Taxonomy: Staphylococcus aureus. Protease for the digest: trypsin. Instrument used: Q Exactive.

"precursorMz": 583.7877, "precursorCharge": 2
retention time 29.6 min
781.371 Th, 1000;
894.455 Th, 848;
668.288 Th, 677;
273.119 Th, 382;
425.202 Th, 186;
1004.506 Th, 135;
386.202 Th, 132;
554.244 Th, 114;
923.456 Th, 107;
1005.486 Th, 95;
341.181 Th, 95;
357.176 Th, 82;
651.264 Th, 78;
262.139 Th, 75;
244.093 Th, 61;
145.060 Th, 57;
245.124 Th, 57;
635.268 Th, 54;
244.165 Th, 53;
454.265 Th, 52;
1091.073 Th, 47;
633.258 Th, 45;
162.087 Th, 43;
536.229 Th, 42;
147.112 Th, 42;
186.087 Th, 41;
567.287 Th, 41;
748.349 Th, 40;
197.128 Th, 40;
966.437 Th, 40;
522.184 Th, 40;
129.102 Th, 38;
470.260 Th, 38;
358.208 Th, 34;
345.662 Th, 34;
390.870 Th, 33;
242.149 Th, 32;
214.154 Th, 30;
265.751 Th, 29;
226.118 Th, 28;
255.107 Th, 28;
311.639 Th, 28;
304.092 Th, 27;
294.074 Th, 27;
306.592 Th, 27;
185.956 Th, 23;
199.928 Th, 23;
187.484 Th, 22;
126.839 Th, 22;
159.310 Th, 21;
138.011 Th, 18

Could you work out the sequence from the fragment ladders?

Precursor at m/z 583.7877 and 2+, hence neutral mass 1165.561 Da.

y ladder as read from the C-terminus, with water plus a proton (19.018) as the base:
y1 147.112: +128.094 = K
y2 262.139: +115.027 = D
y3 425.202: +163.063 = Y
y4 554.244: +129.042 = E
y5 668.288: +114.044 = N
y6 781.371: +113.083 = L/I
y7 894.455: +113.084 = L/I
Subtracting the last y ion from MH+: 272.11 = residues left unassigned

b series (read from the N-terminus; start 1.007, a proton):
b2 145.060: +144.053 = maybe G + S; order not shown
b3 273.119: +128.059 = Q
b4 386.202: +113.083 = L/I

Sequence with mass gaps: [gap 144.053]QLLNEYDK. L stands for leucine or isoleucine, which have the same mass.

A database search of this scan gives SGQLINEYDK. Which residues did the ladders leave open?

SG accounts for the 144.053 gap (calc. 144.053).
The peptide's calculated mass is 1165.562 Da.

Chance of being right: 99%
Fragment annotation: 129.10 y1-H2O, 145.06 b2, 147.11 y1, 186.09 int(GQ), 214.15 int(QL-CO), 242.15 int(QL), 244.09 int(NE), 245.12 a3, 255.11 b3-H2O, 262.14 y2, 273.12 b3, 357.18 int(INE), 358.21 a4, 386.20 b4, 425.20 y3, 470.26 int(LINE), 522.18 int(NEYD), 536.23 y4-H2O, 554.24 y4, 651.26 y5-NH3, 668.29 y5, 781.37 y6, 894.46 y7, 1004.51 y8-H2O, 1005.49 y8-NH3